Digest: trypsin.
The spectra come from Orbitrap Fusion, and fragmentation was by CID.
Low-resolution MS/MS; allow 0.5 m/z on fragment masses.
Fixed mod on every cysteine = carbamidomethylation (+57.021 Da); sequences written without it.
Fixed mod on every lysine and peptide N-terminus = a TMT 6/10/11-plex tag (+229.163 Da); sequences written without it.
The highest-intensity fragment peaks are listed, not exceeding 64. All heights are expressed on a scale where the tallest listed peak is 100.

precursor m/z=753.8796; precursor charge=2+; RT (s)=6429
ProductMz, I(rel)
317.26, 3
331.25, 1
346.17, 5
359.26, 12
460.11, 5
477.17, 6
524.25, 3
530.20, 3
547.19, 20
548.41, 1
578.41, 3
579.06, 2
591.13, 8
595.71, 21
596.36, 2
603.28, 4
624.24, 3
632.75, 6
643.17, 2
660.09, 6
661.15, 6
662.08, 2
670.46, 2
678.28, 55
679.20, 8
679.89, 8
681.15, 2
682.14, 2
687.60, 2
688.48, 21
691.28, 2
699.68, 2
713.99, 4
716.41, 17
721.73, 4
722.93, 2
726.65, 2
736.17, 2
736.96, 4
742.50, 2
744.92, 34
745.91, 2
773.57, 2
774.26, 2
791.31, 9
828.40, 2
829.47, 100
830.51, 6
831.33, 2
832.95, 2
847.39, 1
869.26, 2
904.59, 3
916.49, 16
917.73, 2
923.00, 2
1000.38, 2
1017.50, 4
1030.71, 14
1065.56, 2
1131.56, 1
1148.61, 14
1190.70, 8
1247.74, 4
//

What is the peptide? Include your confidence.
EPM[Oxidation]IISNCGQL
Confidence in the match: almost certain
Also possible: none close

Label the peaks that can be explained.
- 317.26: y3
- 477.17: y4
- 591.13: y5
- 678.28: y6
- 791.31: y7
- 904.59: y8
- 1148.61: y10
- 359.26: b1
- 603.28: b3
- 716.41: b4
- 829.47: b5
- 916.49: b6
- 1030.71: b7
- 1190.70: b8
- 1247.74: b9
- 460.11: y4-NH3
- 688.48: a4
- 744.92: p-H2O++
- 679.20: y6 isotope
- 830.51: b5 isotope

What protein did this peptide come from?
Peptidyl-prolyl cis-trans isomerase (PAPYR_35, A0ABQ8UZP7), residues 157 to 167.